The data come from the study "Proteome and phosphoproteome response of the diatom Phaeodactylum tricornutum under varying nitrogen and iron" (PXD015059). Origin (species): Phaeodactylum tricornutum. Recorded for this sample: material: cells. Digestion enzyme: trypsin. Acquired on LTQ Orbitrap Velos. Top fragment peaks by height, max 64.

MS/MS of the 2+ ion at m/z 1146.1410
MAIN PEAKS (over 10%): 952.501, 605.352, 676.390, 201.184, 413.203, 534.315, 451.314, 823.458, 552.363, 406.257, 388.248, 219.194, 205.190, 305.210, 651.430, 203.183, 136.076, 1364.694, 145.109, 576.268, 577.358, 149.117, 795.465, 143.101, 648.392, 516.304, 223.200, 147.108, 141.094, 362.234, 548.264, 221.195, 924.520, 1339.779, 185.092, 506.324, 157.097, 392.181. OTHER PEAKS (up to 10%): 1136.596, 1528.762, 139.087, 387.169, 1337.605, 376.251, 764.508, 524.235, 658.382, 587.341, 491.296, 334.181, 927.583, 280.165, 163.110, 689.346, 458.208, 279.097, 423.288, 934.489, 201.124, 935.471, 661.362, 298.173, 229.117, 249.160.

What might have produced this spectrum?
(itraq8)-TQAAFEPSLDYIVTK(itraq8) - almost certain, 99%

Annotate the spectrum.
451.314: y(1), 552.363: y(2), 651.430: y(3), 764.508: y(4), 927.583: y(5), 1339.779: y(9), 406.257: b(1), 534.315: b(2), 605.352: b(3), 676.390: b(4), 823.458: b(5), 952.501: b(6), 1136.596: b(8), 1364.694: b(10), 516.304: b(2)-H2O, 587.341: b(3)-H2O, 658.382: b(4)-H2O, 934.489: b(6)-H2O, 935.471: b(6)-NH3, 506.324: a(2), 577.358: a(3), 648.392: a(4), 795.465: a(5), 157.097: internal PS-CO, 185.092: internal PS, 201.124: internal SL, 229.117: internal LD, 279.097: internal DY, 280.165: internal PSL-H2O, 298.173: internal PSL, 392.181: internal LDY, 413.203: internal PSLD, 576.268: internal PSLDY, 689.346: internal PSLDYI, 136.076: imm Y, 305.210: tag ion